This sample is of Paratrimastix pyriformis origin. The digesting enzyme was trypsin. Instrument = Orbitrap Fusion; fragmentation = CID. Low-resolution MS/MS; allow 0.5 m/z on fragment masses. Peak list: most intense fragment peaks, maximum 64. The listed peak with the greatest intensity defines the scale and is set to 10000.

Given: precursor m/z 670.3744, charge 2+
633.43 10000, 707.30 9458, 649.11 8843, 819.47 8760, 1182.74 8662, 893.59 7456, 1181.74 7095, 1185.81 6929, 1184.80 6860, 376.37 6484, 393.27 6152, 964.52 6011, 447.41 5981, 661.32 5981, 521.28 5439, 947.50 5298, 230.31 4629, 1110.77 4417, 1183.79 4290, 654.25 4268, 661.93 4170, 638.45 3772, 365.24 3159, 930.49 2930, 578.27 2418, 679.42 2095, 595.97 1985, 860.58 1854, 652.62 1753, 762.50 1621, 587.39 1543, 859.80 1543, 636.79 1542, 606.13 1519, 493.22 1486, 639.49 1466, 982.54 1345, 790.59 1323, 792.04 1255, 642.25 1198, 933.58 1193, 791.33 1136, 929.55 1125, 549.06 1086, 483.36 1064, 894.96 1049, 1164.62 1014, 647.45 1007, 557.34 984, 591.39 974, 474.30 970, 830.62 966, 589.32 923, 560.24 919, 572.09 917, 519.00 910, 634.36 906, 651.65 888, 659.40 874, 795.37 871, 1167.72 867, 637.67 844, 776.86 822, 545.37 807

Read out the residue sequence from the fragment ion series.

Neutral precursor mass: 1338.734 Da, from m/z 670.3744 at charge 2+.

With water plus a proton (19.018) as the starting point, the y ladder from the C-terminus reads:
y1 376.37: +357.35 = K(+229.16)
y2 447.41: +71.04 = A
y3 633.43: +186.02 = W
y4 762.50: +129.07 = E
y5 819.47: +56.97 = G
y6 947.50: +128.03 = Q
Last y -> MH+ (whole peptide): 392.24 = Y with the terminal +229.16

With a proton (1.007) as the starting point, the b ladder from the N-terminus reads:
b1 393.27: +392.26 = Y with the terminal +229.16
b2 521.28: +128.01 = Q
b3 578.27: +56.99 = G
b4 707.30: +129.03 = E
b5 893.59: +186.29 = W
b6 964.52: +70.93 = A
Subtract the last b ion from the whole peptide (MH+, less water): 357.21 = K(+229.16)

[TMT6plex]-YQGEWAK[TMT6plex] is the matched peptide, and its calculated mass is 1338.734 Da.

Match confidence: very strong
Fragment matches:
a1 365.24
y1 376.37
b1 393.27
y2 447.41
y6++ 474.30
b2 521.28
b3-H2O 560.24
b3 578.27
y3 633.43
y3 isotope 634.36
precursor-H2O++ 661.32
a4 679.42
b4 707.30
y4 762.50
y5 819.47
b5 893.59
y6-H2O 929.55
y6-NH3 930.49
y6 947.50
b6 964.52